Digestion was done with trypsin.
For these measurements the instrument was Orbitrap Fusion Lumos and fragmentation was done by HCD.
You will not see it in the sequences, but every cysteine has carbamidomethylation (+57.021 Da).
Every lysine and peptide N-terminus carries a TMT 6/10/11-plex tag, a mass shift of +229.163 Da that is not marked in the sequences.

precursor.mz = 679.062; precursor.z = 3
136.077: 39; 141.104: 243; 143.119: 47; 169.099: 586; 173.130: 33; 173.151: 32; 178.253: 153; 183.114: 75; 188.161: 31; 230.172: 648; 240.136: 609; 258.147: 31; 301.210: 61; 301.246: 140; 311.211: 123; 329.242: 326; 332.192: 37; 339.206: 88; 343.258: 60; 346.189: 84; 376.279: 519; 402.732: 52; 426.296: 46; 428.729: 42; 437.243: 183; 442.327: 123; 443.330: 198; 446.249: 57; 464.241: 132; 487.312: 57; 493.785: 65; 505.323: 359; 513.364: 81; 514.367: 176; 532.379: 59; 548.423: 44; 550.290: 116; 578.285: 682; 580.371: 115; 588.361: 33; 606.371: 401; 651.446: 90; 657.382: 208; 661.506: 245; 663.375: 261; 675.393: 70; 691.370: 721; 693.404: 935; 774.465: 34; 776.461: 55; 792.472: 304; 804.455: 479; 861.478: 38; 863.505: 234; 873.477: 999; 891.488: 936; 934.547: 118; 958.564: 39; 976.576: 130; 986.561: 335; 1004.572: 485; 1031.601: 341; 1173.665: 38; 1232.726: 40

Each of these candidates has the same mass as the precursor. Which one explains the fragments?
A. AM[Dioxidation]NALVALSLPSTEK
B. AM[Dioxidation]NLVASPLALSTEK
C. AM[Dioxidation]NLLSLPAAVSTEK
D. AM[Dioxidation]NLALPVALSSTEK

C = AM[Dioxidation]NLLSLPAAVSTEK.

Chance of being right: 90%
Ion assignments: 376.279 y1 | 505.323 y2 | 606.371 y3 | 693.404 y4 | 792.472 y5 | 863.505 y6 | 934.547 y7 | 1031.601 y8 | 301.210 b1 | 464.241 b2 | 578.285 b3 | 691.370 b4 | 804.455 b5 | 891.488 b6 | 1004.572 b7 | 487.312 y2-H2O | 588.361 y3-H2O | 675.393 y4-H2O | 774.465 y5-H2O | 873.477 b6-H2O | 986.561 b7-H2O | 550.290 a3 | 663.375 a4 | 776.461 a5 | 976.576 a7 | 141.104 internal PA-CO | 169.099 internal PA | 240.136 internal PAA | 258.147 internal AVS | 339.206 internal PAAV | 230.172 whole tag